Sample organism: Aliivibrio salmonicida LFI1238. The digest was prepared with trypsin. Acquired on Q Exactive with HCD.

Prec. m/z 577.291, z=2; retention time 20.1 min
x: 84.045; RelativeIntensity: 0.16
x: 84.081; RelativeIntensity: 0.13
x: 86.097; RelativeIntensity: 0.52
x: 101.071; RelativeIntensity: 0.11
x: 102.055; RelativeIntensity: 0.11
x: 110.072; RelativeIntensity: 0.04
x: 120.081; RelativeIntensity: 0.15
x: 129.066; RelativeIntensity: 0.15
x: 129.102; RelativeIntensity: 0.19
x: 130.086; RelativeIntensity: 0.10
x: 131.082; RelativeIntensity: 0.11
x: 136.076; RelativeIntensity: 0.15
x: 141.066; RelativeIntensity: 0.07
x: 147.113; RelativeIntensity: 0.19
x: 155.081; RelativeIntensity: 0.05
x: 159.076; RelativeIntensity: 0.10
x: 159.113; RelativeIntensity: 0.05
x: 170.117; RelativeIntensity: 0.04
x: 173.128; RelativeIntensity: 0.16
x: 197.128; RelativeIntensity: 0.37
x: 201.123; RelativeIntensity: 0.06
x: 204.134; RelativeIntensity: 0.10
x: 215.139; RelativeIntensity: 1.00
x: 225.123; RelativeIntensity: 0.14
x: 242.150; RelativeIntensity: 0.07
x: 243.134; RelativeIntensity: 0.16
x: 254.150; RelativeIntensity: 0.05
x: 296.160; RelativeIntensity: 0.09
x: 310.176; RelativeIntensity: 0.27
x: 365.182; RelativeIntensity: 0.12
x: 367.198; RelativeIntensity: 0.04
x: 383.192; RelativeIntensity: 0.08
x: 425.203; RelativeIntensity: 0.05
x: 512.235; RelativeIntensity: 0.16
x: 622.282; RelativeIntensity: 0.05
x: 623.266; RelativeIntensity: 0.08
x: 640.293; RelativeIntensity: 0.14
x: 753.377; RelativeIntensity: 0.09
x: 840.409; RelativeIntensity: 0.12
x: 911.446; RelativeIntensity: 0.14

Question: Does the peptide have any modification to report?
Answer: No, nothing to report.

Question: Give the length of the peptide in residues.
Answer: A total of 10 residues.

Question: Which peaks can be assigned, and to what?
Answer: 84.045 is Imm-E-18, 84.081 is Imm-K-17, 86.097 is Imm-L/I, 101.071 is Imm-Q, 102.055 is a1, 129.102 is y1-18, 130.086 is y1-17, 131.082 is int AS-28, 136.076 is Imm-Y, 141.066 is int AS-18, 147.113 is y1, 159.076 is int AS, 173.128 is int SL-28, 201.123 is int SL, 215.139 is a2, 225.123 is b2-18, 242.150 is int LQ, 243.134 is b2, 296.160 is b3-18, 310.176 is y2, 383.192 is b4-18, 425.203 is y3, 512.235 is y4, 622.282 is y5-18, 623.266 is y5-17, 640.293 is y5, 753.377 is y6, 840.409 is y7, 911.446 is y8

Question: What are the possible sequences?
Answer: EIASLQSDYK
Est. probability: 99%
Competing matches: none in contention

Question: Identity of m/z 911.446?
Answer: The identity of the m/z 911.446 peak is y8: the last 8 residues (ASLQSDYK), charge 1+.

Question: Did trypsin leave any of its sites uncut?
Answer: None present.

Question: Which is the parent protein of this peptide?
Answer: Chaperone protein skp (VSAL_I2418, B6EK48), residues 97 to 106.